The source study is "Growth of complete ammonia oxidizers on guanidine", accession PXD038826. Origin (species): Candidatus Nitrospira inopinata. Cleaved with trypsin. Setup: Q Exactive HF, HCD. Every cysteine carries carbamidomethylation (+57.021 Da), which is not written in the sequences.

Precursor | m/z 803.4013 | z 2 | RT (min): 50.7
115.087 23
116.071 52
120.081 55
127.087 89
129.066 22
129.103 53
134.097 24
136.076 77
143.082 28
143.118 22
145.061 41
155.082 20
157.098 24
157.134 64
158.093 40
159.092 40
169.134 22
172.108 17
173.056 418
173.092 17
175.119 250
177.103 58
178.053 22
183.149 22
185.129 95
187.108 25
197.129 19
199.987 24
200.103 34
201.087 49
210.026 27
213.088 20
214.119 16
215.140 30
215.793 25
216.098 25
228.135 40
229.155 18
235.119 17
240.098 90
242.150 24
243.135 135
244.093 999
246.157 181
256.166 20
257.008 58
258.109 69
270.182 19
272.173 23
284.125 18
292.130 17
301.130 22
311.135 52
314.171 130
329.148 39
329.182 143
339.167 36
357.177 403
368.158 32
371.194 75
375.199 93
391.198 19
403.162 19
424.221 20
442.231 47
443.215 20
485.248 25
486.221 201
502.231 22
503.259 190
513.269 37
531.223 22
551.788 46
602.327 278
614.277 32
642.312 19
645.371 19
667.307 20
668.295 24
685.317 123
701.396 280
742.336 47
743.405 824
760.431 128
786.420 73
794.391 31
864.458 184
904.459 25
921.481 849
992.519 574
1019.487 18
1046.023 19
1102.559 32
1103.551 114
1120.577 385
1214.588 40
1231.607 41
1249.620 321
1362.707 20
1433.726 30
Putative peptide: [Carbamyl]-EALEQAGYVVQEAR (good, 90%)
Modified residues: carbamylation on the N-terminus
Elemental formula: C68H108N20O25
Calculated monoisotopic mass: 1604.7794 Da
Share of listed intensity explained: 76%
Bonds covered: 13 of 13
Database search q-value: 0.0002
Protein's organism: Candidatus Nitrospira
Precursor neutral mass: 1604.788 Da
Order not fixed by the main ion series: none
Marked peaks:
  175.119 y1
  246.157 y2
  375.199 y3
  503.259 y4
  602.327 y5
  701.396 y6
  864.458 y7
  921.481 y8
  992.519 y9
  1120.577 y10
  1249.620 y11
  1362.707 y12
  173.056 b1
  244.093 b2
  357.177 b3
  486.221 b4
  614.277 b5
  685.317 b6
  742.336 b7
  1231.607 b11
  158.093 y1-NH3
  485.248 y4-H2O
  424.221 y7-NH3++
  904.459 y8-NH3
  1102.559 y10-H2O
  551.788 y10-H2O++
  339.167 b3-H2O
  667.307 b6-H2O
  668.295 b6-NH3
  145.061 a1
  216.098 a2
  329.182 a3
  794.391 precursor-H2O++
  129.066 internal AG
  157.134 internal AL-CO
  172.108 internal QA-CO
  173.092 internal EA-CO
  185.129 internal AL
  200.103 internal QA
  201.087 internal EA
  215.140 internal LE-CO
  228.135 internal VQ
  240.098 internal EQ-H2O
  243.135 internal LE
  258.109 internal EQ
  292.130 internal AGY
  311.135 internal EQA-H2O
  314.171 internal ALE
  329.148 internal EQA
  371.194 internal LEQ
  391.198 internal AGYV
  442.231 internal ALEQ
  136.076 Imm-Y